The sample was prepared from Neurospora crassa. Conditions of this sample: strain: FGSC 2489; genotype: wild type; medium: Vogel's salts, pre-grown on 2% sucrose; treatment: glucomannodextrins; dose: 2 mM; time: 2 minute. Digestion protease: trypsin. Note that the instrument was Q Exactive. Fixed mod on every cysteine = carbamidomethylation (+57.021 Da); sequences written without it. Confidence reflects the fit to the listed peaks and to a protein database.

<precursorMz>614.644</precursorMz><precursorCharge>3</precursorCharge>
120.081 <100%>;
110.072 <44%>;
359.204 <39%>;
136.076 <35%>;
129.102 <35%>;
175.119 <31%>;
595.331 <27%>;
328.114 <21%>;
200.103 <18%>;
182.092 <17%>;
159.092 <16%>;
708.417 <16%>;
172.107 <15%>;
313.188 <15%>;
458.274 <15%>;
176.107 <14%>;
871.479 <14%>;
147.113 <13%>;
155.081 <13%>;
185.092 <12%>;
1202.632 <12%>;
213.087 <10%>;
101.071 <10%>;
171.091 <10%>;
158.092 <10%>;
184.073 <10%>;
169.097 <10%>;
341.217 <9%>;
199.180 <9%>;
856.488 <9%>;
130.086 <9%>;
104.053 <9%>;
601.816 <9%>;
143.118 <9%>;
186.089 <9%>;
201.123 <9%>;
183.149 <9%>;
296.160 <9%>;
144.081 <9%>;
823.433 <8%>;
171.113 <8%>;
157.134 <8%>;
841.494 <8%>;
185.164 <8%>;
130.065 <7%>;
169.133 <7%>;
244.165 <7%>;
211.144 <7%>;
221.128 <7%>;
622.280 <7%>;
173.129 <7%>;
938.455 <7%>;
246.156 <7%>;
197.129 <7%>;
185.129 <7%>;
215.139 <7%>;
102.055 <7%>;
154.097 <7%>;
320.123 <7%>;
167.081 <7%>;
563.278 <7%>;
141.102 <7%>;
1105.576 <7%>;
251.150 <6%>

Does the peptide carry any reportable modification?
No, there is none to report.

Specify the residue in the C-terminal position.
R (arginine).

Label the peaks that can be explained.
- imm(F), 120.081
- imm(H), 110.072
- y3, 359.204
- imm(Y), 136.076
- y1, 175.119
- y5, 595.331
- internal PDD, 328.114
- b2, 200.103
- b2-H2O, 182.092
- y6, 708.417
- a2, 172.107
- b3, 313.188
- y4, 458.274
- y7, 871.479
- internal PS, 185.092
- y10, 1202.632
- internal PD, 213.087
- a1, 101.071
- y1-NH3, 158.092
- y10^2, 601.816
- internal LP-CO, 183.149
- b3-NH3, 296.160
- internal AL-CO, 157.134
- internal VP-CO, 169.133
- internal LP, 211.144
- y4-NH3^2, 221.128
- b6-H2O, 622.280
- internal VP, 197.129
- internal AL, 185.129
- internal PS-H2O, 167.081
- y9, 1105.576
- internal IH, 251.150

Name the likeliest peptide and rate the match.
QALPDDPSFYIHVPSR
Reliability: firm, 99%